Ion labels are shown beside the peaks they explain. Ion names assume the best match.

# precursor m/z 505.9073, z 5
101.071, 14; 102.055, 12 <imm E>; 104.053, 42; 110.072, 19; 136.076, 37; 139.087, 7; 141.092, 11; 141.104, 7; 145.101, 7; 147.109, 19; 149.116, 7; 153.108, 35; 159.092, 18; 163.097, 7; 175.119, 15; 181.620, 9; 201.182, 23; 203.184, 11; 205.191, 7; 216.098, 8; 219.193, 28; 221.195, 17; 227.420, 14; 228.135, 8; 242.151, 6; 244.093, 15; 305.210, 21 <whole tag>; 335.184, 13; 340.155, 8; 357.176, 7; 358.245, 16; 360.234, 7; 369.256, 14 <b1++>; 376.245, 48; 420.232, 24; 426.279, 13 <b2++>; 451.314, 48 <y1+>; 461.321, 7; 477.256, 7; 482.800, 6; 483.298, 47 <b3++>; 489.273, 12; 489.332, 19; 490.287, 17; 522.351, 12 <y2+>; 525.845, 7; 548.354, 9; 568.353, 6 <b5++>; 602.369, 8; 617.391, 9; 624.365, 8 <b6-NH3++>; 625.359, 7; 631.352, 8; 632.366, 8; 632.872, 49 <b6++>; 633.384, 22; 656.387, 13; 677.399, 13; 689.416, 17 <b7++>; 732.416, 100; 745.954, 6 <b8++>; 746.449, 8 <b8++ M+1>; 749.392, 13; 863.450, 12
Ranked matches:
1) (+304.21)-K(+304.21)NNLGELINTLNAAK(+304.21) | 99%
Matched intensity: 24% | Backbone bonds with an ion: 9 of 14 | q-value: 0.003 | Observed mass: 2524.500 Da

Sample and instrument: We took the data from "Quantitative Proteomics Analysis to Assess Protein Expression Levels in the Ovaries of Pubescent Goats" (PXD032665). The analysed material came from Capra hircus. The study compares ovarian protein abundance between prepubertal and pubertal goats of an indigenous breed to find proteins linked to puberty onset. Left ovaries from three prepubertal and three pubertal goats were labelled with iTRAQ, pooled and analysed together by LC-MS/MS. Conditions of this sample: strain: Anhui white goat; material: ovary; itraq mix: prepubertal and pubertal ovaries. The peptides come from proteins digested with trypsin. What were the spectra measured on? Q Exactive HF.